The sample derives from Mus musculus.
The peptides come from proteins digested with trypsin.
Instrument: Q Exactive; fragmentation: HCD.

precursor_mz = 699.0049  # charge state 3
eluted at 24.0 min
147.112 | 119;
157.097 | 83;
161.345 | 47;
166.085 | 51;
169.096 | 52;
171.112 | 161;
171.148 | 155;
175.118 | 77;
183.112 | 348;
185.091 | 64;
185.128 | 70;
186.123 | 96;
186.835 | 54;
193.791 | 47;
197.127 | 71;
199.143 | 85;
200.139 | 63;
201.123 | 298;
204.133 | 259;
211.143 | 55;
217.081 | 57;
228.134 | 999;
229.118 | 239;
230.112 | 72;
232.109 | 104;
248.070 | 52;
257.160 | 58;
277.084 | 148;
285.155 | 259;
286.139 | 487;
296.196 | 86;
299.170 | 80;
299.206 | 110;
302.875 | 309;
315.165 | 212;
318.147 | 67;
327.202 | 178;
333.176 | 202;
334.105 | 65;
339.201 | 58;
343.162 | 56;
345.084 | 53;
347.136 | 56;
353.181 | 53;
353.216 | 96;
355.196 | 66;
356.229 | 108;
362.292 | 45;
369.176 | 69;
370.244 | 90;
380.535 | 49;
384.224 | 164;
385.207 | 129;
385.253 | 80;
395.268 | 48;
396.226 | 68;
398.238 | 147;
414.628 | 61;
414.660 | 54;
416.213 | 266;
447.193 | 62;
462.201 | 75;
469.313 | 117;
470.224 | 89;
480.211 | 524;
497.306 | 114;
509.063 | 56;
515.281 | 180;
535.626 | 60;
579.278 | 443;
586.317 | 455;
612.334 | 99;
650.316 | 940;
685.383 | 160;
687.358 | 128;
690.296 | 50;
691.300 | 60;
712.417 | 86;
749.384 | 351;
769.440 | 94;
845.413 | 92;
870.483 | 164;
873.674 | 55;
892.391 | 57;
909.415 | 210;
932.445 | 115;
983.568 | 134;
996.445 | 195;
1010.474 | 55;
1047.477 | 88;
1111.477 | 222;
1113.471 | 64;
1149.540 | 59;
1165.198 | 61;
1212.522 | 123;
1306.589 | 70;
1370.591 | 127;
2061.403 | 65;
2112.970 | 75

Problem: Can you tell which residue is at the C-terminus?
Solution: Lysine, i.e. K.

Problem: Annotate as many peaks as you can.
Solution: 147.112 (y1 +K), 204.133 (y2 +G), 333.176 (y3 +E), 480.211 (y4 +M(ox)), 579.278 (y5 +V), 650.316 (y6 +A), 749.384 (y7 +V), 909.415 (y8 +C(cam)), 996.445 (y9 +S), 1111.477 (y10 +N(deam)), 1212.522 (y11 +T), 1370.591 (y13 +GT), 228.134 (b3 +GAV), 327.202 (b4 +V), 384.224 (b5 +G), 497.306 (b6 +I), 612.334 (b7 +D), 186.123 (y2-H2O), 315.165 (y3-H2O), 416.213 (y4-CH4SO), 462.201 (y4-H2O), 515.281 (y5-CH4SO), 586.317 (y6-CH4SO), 685.383 (y7-CH4SO), 845.413 (y8-CH4SO), 892.391 (y8-NH3), 932.445 (y9-CH4SO), 1047.477 (y10-CH4SO), 1306.589 (y13-CH4SO), 200.139 (a3), 299.206 (a4), 356.229 (a5), 469.313 (a6), 157.097 (internal-VG), 171.112 (internal-AV), 171.148 (internal-VV-CO), 199.143 (internal-VV), 201.123 (internal-ID-CO), 217.081 (internal-TN(deam)), 229.118 (internal-ID), 248.070 (internal-SC(cam)), 277.084 (internal-M(ox)E), 286.139 (internal-GID), 318.147 (internal-AVM(ox)), 334.105 (internal-M(ox)EG), 347.136 (internal-SC(cam)V), 385.207 (internal-VGID), 447.193 (internal-AVM(ox)E)

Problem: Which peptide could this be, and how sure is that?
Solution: GAVVGIDLGTTN(deam)SC(cam)VAVM(ox)EGK
Probability correct: 0.99

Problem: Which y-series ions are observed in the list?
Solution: y1, y2, y3, y4, y5, y6, y7, y8, y9, y10, y11 and y13.

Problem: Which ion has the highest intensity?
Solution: mz=228.134; ion=b3; description=the first 3 residues (GAV), charge 1+

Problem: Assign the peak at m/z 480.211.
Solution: The identity of the m/z 480.211 peak is y4: the last 4 residues (MEGK), charge 1+.

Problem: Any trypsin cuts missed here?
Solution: The peptide contains none.